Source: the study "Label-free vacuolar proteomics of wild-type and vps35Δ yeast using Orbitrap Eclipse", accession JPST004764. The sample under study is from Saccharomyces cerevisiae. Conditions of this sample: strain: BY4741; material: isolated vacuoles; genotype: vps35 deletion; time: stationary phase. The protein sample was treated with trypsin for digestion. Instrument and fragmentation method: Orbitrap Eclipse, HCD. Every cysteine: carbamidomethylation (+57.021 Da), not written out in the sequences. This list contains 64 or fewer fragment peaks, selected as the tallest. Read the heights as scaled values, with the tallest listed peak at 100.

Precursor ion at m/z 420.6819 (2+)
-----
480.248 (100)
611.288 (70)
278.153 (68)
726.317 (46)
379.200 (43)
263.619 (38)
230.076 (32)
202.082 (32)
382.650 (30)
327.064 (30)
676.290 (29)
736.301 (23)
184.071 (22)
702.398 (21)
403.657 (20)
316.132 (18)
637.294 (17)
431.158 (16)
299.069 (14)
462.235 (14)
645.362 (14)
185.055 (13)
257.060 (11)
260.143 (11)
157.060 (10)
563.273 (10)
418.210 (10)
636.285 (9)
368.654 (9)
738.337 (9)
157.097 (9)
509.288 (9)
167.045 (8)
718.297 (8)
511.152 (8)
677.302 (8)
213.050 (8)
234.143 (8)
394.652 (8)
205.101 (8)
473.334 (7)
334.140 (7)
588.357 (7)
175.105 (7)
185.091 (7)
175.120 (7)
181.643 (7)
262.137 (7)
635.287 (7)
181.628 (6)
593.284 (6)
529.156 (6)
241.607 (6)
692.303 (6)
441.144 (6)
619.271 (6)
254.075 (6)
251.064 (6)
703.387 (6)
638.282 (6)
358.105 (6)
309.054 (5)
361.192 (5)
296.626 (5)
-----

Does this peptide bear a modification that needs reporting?
Nope.

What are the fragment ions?
y2+ +MK (278.153) | y3+ +T (379.200) | y4+ +T (480.248) | y5+ +M (611.288) | y6+ +D (726.317) | b2+ +ND (230.076) | y2-H2O+ (260.143) | y3-H2O+ (361.192) | y4-H2O+ (462.235) | b2-NH3+ (213.050) | a2+ (202.082) | int. MTT-H2O (316.132) | int. MTT (334.140)

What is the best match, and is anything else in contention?
NDMTTMK
Estimated confidence: almost certain, 99%
Also possible: none in contention

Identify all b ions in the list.
b2.

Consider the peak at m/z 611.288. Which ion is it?
m/z 611.288 is identified as y5+, representing the last 5 residues (MTTMK), charge 1+.

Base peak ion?
You are looking at y4+ at m/z 480.248, which corresponds to the last 4 residues (TTMK), charge 1+.

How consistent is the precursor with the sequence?
The theoretical value, m/z 420.6831, yields a relative error of -2.9 ppm.